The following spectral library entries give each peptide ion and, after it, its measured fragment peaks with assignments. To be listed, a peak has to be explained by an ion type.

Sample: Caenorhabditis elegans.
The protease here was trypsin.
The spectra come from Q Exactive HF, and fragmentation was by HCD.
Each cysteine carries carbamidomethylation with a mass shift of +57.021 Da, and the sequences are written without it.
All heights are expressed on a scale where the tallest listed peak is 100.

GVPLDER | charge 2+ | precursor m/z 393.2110
70.07	100	immonium P
72.08	11	immonium V
86.10	82	immonium L/I
129.10	72	a2+
157.10	8	b2+
175.12	6	y1+
304.16	41	y2+
315.17	71	y5++
419.19	25	y3+
532.27	23	y4+
629.33	30	y5+
Posterior probability: 0.99